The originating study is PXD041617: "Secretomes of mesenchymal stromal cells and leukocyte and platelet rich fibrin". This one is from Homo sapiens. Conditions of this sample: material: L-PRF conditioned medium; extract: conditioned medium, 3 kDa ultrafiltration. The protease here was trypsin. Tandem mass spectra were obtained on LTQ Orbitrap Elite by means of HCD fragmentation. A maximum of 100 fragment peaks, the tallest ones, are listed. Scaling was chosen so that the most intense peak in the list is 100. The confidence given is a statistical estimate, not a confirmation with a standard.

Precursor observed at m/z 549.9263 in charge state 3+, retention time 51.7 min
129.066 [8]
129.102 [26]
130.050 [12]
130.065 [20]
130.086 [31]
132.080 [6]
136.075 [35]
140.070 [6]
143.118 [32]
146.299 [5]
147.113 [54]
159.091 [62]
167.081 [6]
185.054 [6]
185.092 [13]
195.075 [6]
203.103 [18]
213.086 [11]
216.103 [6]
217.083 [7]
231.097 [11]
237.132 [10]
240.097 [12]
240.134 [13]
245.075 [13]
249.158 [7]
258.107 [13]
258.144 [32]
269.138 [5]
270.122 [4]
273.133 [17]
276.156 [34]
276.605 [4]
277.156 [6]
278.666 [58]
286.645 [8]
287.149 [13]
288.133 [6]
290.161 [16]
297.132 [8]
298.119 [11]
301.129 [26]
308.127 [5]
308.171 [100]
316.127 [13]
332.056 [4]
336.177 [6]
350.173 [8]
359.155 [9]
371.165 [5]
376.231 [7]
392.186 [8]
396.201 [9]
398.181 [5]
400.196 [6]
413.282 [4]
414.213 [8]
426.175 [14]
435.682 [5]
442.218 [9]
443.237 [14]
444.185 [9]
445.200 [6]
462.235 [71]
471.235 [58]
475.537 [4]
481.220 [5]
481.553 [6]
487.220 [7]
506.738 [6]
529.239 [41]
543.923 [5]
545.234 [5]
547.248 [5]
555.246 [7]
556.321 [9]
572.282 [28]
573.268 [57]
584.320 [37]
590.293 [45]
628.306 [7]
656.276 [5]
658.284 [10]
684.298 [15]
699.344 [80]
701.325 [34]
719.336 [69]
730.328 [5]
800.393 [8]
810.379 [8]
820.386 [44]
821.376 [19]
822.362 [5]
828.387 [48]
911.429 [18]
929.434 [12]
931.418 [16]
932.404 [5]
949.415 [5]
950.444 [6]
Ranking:
1. AVHYLDETEQWEK: 0.99
Theoretical neutral mass: 1646.7577 Da | Explained intensity: 78% | Bonds covered: 10 of 12 | Observed mass: 1646.757 Da | Peptide ends: one end was not made by the enzyme | Order taken from the database: A1-H3
Ions assigned:
129.102  y1-H2O
130.086  y1-NH3
136.075  immonium Y
143.118  a2
147.113  y1
159.091  immonium W
203.103  internal ET-CO
213.086  internal ET-H2O
217.083  internal DE-CO
231.097  internal ET
240.097  internal EQ-H2O
245.075  internal DE
249.158  internal YL-CO
258.107  internal EQ
258.144  y2-H2O
273.133  internal HY-CO
276.156  y2
277.156  internal YL
286.645  y4-H2O²⁺
288.133  internal WE-CO
290.161  b3-H2O
298.119  internal WE-H2O
301.129  internal HY
308.171  b3
316.127  internal WE
350.173  b6²⁺
359.155  internal TEQ
400.196  internal VHY
414.213  internal HYL
426.175  internal EQW-H2O
443.237  a4
444.185  internal EQW
462.235  y3
471.235  b4
529.239  internal HYLD
543.923  precursor-H2O³⁺
545.234  internal TEQW
556.321  a5
572.282  y4-H2O
573.268  y4-NH3
584.320  b5
590.293  y4
699.344  b6
701.325  y5-H2O
719.336  y5
730.328  y11-H2O²⁺
800.393  a7
810.379  b7-H2O
820.386  y6
828.387  b7
911.429  b8-H2O
929.434  b8
931.418  y7-H2O
932.404  y7-NH3